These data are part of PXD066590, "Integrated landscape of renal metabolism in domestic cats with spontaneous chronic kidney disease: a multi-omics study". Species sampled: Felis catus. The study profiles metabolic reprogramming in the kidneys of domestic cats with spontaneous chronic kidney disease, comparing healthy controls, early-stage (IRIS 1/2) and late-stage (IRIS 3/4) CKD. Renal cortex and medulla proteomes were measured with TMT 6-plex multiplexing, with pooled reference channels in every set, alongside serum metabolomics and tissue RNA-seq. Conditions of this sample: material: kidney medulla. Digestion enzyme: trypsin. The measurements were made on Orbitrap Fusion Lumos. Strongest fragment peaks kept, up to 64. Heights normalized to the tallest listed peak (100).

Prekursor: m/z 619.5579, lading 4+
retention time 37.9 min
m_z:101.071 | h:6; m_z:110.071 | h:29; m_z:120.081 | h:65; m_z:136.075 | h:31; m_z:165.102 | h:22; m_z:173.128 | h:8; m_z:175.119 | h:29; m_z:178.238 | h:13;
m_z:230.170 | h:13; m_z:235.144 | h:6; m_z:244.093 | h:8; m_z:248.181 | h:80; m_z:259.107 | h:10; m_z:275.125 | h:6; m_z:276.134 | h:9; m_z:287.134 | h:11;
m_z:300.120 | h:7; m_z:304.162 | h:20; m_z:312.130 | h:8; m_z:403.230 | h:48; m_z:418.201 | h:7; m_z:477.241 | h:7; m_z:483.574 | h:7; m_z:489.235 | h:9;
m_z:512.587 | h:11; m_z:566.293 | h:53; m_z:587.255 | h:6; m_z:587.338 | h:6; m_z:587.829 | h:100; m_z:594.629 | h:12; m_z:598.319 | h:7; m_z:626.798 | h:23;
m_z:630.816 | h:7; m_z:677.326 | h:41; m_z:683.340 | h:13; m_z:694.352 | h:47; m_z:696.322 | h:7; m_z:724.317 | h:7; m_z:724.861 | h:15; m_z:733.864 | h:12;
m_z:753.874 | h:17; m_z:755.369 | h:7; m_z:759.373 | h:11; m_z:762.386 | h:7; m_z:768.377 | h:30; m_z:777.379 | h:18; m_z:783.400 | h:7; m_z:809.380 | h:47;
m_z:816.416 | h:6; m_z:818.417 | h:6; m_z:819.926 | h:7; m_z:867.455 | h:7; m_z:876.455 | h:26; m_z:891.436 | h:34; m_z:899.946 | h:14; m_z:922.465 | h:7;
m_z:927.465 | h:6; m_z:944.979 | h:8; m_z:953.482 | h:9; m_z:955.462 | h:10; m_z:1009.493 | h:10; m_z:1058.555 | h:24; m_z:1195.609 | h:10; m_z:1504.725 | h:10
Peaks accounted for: y1 +R at 175.119 | y2 +E at 304.162 | y3 +V at 403.230 | y4 +Y at 566.293 | y5 +Q at 694.352 | y6 +D at 809.380 | y7 +L at 922.465 | y8 +S at 1009.493 | b5 at 816.416 | b6 +H at 953.482 | b6(2+) at 477.241 | b9(2+) +PSD at 626.798 | b9(3+) at 418.201 | b10(2+) +I at 683.340 | b11(2+) +T at 733.864 | b12(2+) +S at 777.379 | b14(2+) +LD at 891.436 | b14(3+) at 594.629 | b15(2+) +Q at 955.462 | y2-NH3 at 287.134 | y5-NH3 at 677.326 | y13-H2O at 1504.725 | b11-H2O(2+) at 724.861 | b12-H2O(2+) at 768.377 | int. DQ at 244.093 | int. HH at 275.125 | int. PSD at 300.120 | int. SSH at 312.130 | immonium Q at 101.071 | immonium H at 110.071 | immonium F at 120.081 | immonium Y at 136.075 | tag ion at 230.170
Likeliest peptide: (+229.16)-FQSSHHPSDITSLDQYVER
Match confidence: firm, 99%
Modified residues: a TMT 6/10/11-plex tag on the N-terminus
Calculated monoisotopic mass: 2474.2029 Da
Bond coverage: 12 of 18
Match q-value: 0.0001
Taxon: Felis catus